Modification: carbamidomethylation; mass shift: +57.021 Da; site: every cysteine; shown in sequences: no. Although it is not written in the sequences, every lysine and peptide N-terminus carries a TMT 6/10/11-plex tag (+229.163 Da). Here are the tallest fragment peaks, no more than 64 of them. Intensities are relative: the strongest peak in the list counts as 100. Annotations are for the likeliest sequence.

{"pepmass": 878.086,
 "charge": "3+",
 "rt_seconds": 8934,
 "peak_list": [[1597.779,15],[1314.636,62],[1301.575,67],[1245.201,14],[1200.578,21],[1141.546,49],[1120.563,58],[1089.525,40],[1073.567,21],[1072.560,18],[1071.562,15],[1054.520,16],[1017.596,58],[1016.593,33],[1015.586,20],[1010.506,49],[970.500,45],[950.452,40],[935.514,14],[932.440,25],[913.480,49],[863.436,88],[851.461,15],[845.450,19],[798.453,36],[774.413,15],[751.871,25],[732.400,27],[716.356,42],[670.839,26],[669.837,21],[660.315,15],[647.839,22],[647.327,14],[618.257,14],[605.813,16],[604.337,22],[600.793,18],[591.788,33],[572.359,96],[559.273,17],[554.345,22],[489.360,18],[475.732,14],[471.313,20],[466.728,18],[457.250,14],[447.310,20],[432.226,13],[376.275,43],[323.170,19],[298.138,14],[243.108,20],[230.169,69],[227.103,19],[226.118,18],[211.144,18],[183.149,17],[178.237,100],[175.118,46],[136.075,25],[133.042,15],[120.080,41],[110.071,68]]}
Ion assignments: y_1 +R 175.118, y_5 604.337, y_6 +Q 732.400, y_7 +M 863.436, y_7²⁺ 432.226, y_8 +F 1010.506, y_9 +M 1141.546, y_10 +C 1301.575, b_3 +ALG 471.313, b_4 +T 572.359, b_6 +PE 798.453, b_7 +D 913.480, b_8 +G 970.500, b_4-H2O 554.345, b_10-H2O 1200.578, immonium F 120.080, immonium C(cam) 133.042, whole tag 230.169
Interpretation: ALGTPEDGM(+15.99)TLCMFMQNTLTR [0.99]
PTMs: oxidation on M9
Calculated monoisotopic mass: 2631.2368 Da
Explained intensity: 39%
Cleavages seen: 12 of 20
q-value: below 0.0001
From protein: Ethylmalonyl-CoA decarboxylase (ECHDC1, A0ABI7XGP5)
Protein positions: 122-142
Species: Felis catus

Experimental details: Biological source: Felis catus. Recorded for this sample: material: kidney cortex. The protease here was trypsin. MS used: Orbitrap Fusion Lumos.